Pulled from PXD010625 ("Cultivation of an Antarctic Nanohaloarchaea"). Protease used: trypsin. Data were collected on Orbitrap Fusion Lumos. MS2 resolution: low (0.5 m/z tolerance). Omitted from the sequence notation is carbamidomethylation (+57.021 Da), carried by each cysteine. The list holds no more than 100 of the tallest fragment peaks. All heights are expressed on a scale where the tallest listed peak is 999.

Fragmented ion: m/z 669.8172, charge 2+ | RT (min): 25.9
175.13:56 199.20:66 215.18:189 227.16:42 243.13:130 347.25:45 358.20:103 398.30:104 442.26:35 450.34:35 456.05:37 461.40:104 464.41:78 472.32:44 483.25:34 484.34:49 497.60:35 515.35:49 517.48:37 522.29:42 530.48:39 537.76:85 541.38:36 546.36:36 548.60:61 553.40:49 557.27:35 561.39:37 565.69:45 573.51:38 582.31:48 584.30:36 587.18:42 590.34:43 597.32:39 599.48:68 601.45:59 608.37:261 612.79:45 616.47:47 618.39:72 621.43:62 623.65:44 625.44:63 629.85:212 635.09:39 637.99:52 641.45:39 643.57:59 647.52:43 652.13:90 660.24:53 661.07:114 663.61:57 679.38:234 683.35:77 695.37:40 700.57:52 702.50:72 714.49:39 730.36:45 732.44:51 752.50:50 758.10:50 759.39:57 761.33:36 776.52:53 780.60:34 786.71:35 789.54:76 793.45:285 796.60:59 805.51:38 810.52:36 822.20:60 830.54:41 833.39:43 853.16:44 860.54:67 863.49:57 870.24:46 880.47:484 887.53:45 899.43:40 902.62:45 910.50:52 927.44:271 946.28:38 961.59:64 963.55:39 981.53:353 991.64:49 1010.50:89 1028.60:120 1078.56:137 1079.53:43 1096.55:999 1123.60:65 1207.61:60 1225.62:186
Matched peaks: {"y1 +R": 175.13, "y3 +TA": 347.25, "y4 +N": 461.40, "y5 +F": 608.37, "y6 +A": 679.38, "y7 +N": 793.45, "y8 +S": 880.47, "y9 +T": 981.53, "y10 +D": 1096.55, "y11 +E": 1225.62, "b2 +LE": 243.13, "b3 +D": 358.20, "b5 +TS": 546.36, "b6 +N": 660.24, "y5-H2O": 590.34, "y8-NH3": 863.49, "y9-H2O": 963.55, "y10-H2O": 1078.56, "y11-H2O": 1207.61, "a2": 215.18, "precursor-H2O++": 661.07}
ID: LEDTSNAFNTAR [very strong]
Monoisotopic mass: 1337.6212 Da
Precursor mass error: -1.0 ppm
Bonds covered: 10 of 11
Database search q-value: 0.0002
Observed mass: 1337.620 Da
Order taken from the database: T10-A11